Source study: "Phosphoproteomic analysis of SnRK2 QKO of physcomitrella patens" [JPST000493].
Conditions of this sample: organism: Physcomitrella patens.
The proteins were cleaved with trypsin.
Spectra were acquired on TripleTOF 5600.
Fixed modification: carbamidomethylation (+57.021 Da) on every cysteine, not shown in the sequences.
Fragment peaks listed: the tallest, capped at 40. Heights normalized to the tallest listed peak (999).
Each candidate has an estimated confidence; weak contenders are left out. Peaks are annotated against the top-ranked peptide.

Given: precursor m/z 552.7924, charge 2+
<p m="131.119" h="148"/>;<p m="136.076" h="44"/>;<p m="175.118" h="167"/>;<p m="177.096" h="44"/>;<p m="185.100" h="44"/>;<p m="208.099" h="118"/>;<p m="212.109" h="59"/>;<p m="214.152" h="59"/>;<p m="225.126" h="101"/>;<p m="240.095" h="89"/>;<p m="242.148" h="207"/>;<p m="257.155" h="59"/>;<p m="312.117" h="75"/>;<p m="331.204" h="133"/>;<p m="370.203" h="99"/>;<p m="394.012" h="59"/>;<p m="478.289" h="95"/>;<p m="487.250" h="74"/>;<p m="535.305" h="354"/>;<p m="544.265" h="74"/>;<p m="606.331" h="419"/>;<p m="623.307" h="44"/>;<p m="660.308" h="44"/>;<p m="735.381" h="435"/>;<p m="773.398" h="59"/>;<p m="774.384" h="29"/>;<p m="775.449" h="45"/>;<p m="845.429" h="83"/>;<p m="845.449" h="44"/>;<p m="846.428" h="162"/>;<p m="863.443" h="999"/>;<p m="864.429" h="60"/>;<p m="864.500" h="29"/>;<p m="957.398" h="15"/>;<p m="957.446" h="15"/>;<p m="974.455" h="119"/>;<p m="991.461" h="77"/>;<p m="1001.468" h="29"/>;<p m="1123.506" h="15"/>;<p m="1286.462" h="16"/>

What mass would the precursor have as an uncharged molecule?
M = (m/z − 1.00728) × 2 = 1103.570 Da.

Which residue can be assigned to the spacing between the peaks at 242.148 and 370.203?
They sit 128.055 apart, and that matches glutamine (Q) (residue mass 128.059).

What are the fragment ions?
175.118 (y_1), 214.152 (a_2), 225.126 (b_2-NH3), 242.148 (b_2), 257.155 (y_2-NH3), 331.204 (y_3), 370.203 (b_3), 487.250 (y_9-H2O^2), 535.305 (y_5), 606.331 (y_6), 735.381 (y_7), 774.384 (b_7), 845.429 (y_8-H2O), 863.443 (y_8), 974.455 (y_9-NH3)

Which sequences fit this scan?
- LQQEAGFGVR | confident, 99%

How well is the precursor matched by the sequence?
The m/z should be 552.7935 in theory, so the error is -1.9 ppm.

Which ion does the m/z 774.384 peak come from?
m/z 774.384 is identified as b_7, representing the first 7 residues (LQQEAGF), charge 1+.